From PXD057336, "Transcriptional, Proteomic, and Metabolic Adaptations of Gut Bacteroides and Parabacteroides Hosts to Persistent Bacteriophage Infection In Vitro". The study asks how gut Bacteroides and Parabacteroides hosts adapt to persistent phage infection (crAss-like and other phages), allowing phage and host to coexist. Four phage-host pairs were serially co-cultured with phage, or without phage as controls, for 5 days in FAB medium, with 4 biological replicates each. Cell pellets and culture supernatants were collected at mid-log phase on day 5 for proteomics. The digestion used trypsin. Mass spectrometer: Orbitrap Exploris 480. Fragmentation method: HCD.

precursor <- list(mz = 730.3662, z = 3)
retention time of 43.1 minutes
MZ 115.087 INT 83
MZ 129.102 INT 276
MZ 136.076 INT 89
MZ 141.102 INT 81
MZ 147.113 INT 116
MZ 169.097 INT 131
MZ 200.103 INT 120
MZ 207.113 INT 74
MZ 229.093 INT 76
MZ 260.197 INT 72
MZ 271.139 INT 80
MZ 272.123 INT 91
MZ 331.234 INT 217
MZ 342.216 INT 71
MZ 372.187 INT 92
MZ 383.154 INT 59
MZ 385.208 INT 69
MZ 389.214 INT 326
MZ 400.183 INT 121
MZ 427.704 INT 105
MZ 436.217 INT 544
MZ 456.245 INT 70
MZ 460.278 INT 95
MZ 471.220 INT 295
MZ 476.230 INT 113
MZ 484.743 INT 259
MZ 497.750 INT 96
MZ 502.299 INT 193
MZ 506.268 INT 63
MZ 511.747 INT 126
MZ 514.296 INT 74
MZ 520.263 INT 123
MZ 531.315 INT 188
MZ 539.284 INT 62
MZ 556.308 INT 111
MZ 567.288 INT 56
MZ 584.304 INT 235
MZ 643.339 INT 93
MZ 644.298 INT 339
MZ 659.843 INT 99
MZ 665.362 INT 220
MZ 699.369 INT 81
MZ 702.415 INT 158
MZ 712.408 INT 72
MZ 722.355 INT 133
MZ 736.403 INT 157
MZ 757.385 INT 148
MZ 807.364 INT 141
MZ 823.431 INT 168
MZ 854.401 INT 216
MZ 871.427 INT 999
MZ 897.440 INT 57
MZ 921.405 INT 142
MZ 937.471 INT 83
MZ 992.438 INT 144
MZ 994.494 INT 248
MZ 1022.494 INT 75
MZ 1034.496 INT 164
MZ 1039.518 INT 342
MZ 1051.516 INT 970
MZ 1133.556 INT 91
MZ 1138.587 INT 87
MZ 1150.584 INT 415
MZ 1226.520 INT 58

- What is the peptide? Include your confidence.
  {"KNVTAENNPAVGGNSAYINQK": "high"}

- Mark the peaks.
  129.10 (y1-18); 136.08 (imm Y); 141.10 (internal-PA-28); 147.11 (y1); 169.10 (internal-PA); 229.09 (internal-NN); 342.22 (b3); 372.19 (y3-17); 389.21 (y3); 427.70 (b8-17(2+)); 436.22 (b8(2+)); 476.23 (b9-17(2+)); 484.74 (b9(2+)); 497.75 (y9(2+)); 502.30 (y4); 511.75 (b10-17(2+)); 514.30 (b5); 520.26 (b10(2+)); 567.29 (y11-17(2+)); 643.34 (b6); 659.84 (y13(2+)); 665.36 (y5); 736.40 (y6); 757.39 (b7); 823.43 (y7); 854.40 (b8-17); 871.43 (b8); 937.47 (y8); 994.49 (y9); 1022.49 (b10-17); 1034.50 (y10-17); 1039.52 (b10); 1051.52 (y10); 1133.56 (y11-17); 1138.59 (b11); 1150.58 (y11)

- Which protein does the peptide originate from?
  TonB-dependent receptor (DW712_00545, A0A414LKT0, Bacteroides intestinalis), residues 510 to 530 (not unique: other genes encoding it, 1).

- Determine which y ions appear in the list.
  y1, y3, y4, y5, y6, y7, y8, y9, y10, y11 and y13.

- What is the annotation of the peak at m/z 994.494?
  It is y9 at m/z 994.494: the last 9 residues (GNSAYINQK), charge 1+.

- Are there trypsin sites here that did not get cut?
  The peptide has 1, after K1.